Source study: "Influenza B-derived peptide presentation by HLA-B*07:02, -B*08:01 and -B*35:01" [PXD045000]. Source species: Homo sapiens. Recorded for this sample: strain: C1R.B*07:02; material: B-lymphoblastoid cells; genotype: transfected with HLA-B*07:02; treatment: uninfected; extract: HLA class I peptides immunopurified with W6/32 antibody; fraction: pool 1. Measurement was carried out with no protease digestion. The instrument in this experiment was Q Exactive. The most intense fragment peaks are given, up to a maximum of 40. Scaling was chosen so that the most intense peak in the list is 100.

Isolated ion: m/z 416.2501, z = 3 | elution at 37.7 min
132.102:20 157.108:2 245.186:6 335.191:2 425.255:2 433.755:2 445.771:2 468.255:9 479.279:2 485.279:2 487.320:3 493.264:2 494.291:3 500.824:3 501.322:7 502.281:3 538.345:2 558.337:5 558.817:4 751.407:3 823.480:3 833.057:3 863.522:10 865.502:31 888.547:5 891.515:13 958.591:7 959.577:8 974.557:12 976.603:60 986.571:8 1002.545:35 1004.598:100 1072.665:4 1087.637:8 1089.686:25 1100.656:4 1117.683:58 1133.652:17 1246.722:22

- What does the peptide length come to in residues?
  It contains 10 residues.

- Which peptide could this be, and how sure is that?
  RPVDQLRHLL
Assignment confidence: 99%
Lower-ranked matches: n/a

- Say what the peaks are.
  y1 at 132.102 | y2 at 245.186 | b4 at 468.255 | b8-NH3++ at 493.264 | y4 at 538.345 | b7 at 865.502